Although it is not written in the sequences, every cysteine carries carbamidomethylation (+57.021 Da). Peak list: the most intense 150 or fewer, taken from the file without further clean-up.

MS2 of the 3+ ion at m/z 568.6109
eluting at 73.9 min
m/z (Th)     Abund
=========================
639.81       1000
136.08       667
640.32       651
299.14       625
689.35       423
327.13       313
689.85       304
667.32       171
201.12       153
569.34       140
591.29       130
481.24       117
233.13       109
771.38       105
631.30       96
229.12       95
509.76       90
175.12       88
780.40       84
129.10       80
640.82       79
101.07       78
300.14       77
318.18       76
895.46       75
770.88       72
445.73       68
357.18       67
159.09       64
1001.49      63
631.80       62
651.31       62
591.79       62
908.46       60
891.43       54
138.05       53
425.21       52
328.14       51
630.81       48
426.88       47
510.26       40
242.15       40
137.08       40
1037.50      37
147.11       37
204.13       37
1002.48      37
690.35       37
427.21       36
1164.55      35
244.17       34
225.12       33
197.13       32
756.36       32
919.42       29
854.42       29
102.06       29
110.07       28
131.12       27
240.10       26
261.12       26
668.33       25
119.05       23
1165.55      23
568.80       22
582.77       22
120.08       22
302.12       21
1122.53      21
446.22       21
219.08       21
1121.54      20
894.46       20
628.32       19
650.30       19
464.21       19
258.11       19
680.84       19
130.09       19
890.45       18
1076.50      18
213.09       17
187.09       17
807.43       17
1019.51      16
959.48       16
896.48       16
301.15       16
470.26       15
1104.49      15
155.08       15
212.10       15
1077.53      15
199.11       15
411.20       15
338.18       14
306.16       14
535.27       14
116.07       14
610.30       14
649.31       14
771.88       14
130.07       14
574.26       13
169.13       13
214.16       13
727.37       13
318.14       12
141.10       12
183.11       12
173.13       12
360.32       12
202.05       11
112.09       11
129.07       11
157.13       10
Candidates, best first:
  YYVPYGGPRPESYR (confident, 99%)
Calculated mass: 1702.8104 Da
Mass error: +0.3 ppm
Intensity explained: 69%
Bonds covered: 9 of 13
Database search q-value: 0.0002
From protein: Trehalase (Treh, Q9JLT2)
Position in protein: 275-288
Precursor neutral mass: 1702.811 Da
Marked peaks: 175.12 y1, 338.18 y2, 425.21 y3, 651.31 y5, 509.76 y9^2, 591.29 y10^2, 639.81 y11^2, 426.88 y11^3, 689.35 y12^2, 770.88 y13^2, 327.13 b2, 1001.49 y9-NH3, 1164.55 y10-NH3, 582.77 y10-NH3^2, 630.81 y11-H2O^2, 680.84 y12-NH3^2, 631.30 b11-H2O^2, 299.14 a2, 155.08 int. GP, 169.13 int. VP-CO, 197.13 int. VP, 212.10 int. GGP, 233.13 int. PY-CO, 261.12 int. PY, 318.14 int. PYG, 628.32 int. PYGGPR, 102.06 immonium E, 112.09 immonium R-NH3, 136.08 immonium Y, 137.08 immonium Y isotope, 300.14 a2 isotope, 328.14 b2 isotope, 427.21 y11^3 isotope, 510.26 y9^2 isotope, 591.79 y10^2 isotope, 631.80 b11-H2O^2 isotope, 640.32 y11^2 isotope, 640.82 y11^2 2nd isotope, 689.85 y12^2 isotope, 690.35 y12^2 2nd isotope, 771.38 y13^2 isotope, 771.88 y13^2 2nd isotope, 1002.48 y9-NH3 isotope, 1165.55 y10-NH3 isotope
Apparently also in the isolation window: VEQLWYNGK, 2+, precursor 568.79. Ions: 147.11 y1, 204.13 y2, 229.12 b2, 318.18 y3, 357.18 b3, 470.26 b4, 481.24 y4, 667.32 y5, 780.40 y6, 908.46 y7, 1037.50 y8

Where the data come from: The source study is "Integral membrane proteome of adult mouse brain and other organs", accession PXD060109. The sample is from Mus musculus. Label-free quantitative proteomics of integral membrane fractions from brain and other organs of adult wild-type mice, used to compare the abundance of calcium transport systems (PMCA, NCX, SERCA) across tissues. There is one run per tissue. The sample: genotype: wild type; material: intestine; extract: integral membrane fraction (carbonate-extracted); time: adult. The digest was prepared with trypsin.